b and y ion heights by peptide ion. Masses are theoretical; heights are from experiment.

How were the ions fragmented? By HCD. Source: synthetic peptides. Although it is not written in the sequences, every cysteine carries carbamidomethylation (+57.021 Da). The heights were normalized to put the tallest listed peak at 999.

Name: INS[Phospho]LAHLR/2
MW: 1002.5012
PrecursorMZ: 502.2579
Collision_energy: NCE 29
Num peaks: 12
175.119 260 y1
228.134 380 b2
288.203 360 y2
305.195 50 y5(2+)
395.133 120 b3
425.262 599 y3
445.716 460 y7(2+)
496.299 999 y4
609.383 420 y5
716.313 50 b6
776.381 370 y6
890.424 260 y7

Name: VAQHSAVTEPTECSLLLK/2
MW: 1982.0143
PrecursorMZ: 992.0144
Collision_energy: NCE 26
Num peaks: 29
147.113 43 y1
260.197 172 y2
299.171 43 b3
373.281 118 y3
436.230 408 b4
523.262 430 b5
573.397 32 y5
594.299 559 b6
595.310 54 y10(2+)
693.368 838 b7
705.820 32 b13(2+)
733.428 97 y6
749.336 129 b14(2+)
794.416 193 b8
805.878 107 b15(2+)
842.932 719 y15(2+)
862.420 258 b16(2+)
906.962 215 y16(2+)
918.962 129 b17(2+)
923.458 730 b9
942.480 161 y17(2+)
1060.571 999 y9
1189.613 333 y10
1250.601 43 b12
1290.661 806 y11
1389.729 473 y12
1460.766 333 y13
1547.799 344 y14
1723.832 43 b16

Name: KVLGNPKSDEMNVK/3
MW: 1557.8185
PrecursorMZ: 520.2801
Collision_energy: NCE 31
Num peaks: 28
147.113 325 y1
228.171 70 b2
246.181 70 y2
341.255 35 b3
360.224 35 y3
369.237 23 b7(2+)
411.687 12 y7(2+)
412.753 12 b8(2+)
470.267 35 b9(2+)
475.734 23 y8(2+)
491.265 58 y4
512.319 70 b5
524.261 198 y9(2+)
534.788 35 b10(2+)
581.282 46 y10(2+)
600.308 23 b11(2+)
609.372 35 b6
609.793 209 y11(2+)
620.307 93 y5
657.330 93 b12(2+)
666.335 999 y12(2+)
706.864 58 b13(2+)
715.869 825 y13(2+)
735.334 81 y6
737.467 23 b7
822.366 383 y7
950.461 35 y8
1047.514 81 y9

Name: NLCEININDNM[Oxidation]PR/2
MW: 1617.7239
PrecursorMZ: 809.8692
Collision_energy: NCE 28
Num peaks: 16
228.134 320 b2
272.172 260 y2
388.165 310 b3
419.207 80 y3
517.208 470 b4
533.250 240 y4
630.292 240 b5
648.277 140 y5
744.334 160 b6
762.320 719 y6
857.419 110 b7
875.404 410 y7
989.447 999 y8
1102.531 529 y9
1231.574 370 y10
1391.604 440 y11

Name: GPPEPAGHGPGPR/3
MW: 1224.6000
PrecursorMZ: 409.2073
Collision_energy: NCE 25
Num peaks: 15
155.081 280 b2
252.134 20 b3
310.667 20 y6(2+)
339.178 20 y7(2+)
374.696 30 y8(2+)
381.177 20 b4
423.222 999 y9(2+)
426.246 40 y4
483.267 80 y5
487.744 40 y10(2+)
536.270 829 y11(2+)
620.326 20 y6
677.348 50 y7
748.385 20 y8
845.438 350 y9

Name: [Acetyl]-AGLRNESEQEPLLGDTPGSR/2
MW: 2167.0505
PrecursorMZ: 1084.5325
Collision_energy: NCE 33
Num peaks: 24
175.119 100 y1
262.151 10 y2
284.160 30 b3
416.225 170 y4
440.262 60 b4
517.273 999 y5
554.305 20 b5
683.347 80 b6
689.321 80 y7
802.405 40 y8
899.422 100 b8
942.956 20 y17(2+)
1012.542 260 y10
1027.480 50 b9
1141.585 40 y11
1156.523 190 b10
1269.643 50 y12
1366.660 20 b12
1479.744 40 b13
1485.718 60 y14
1614.761 20 y15
1651.792 370 b15
1728.803 20 y16
1752.840 20 b16

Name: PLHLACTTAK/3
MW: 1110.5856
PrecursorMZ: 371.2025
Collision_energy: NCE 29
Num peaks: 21
147.113 410 y1
174.605 80 b3(2+)
211.144 40 b2
218.150 260 y2
231.147 140 b4(2+)
266.666 120 b5(2+)
290.642 30 y5(2+)
319.198 300 y3
326.160 10 y6(2+)
346.681 70 b6(2+)
348.203 999 b3
420.245 280 y4
451.232 170 y8(2+)
461.287 260 b4
507.774 40 y9(2+)
532.324 220 b5
580.276 380 y5
651.313 290 y6
692.355 60 b6
764.397 190 y7
793.403 30 b7